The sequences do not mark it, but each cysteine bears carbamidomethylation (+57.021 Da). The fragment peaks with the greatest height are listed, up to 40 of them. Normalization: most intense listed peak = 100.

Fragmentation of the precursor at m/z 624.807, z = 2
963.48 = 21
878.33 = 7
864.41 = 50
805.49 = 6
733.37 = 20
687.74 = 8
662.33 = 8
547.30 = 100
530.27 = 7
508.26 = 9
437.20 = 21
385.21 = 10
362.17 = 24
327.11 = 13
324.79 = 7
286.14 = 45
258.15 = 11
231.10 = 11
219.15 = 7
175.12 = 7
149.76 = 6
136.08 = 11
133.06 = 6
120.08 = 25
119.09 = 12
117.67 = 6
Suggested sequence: DGLVMADPFQR - near certain, 99%
Modified residues: none | Elemental formula: C54H85N15O17S | Monoisotopic mass: 1247.5969 Da | Share of listed intensity explained: 67% | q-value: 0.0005 | Protein match: Uncharacterized protein ces2b (ces2b, A0A8M9PZ17) | Protein positions: 1309-1319 | Species: Danio rerio
Peak labels: 120.08 -> immonium F | 175.12 -> y(1)+ | 258.15 -> a(3)+ | 286.14 -> b(3)+ | 385.21 -> b(4)+ | 530.27 -> y(4)-NH3+ | 547.30 -> y(4)+ | 662.33 -> y(5)+ | 733.37 -> y(6)+ | 864.41 -> y(7)+ | 963.48 -> y(8)+

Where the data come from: The biological source of the sample is Danio rerio. Sample conditions: material: gut; genotype: wild type. Digestion enzyme: trypsin. Mass spectrometer: Orbitrap Exploris 480. Fragmentation method: HCD.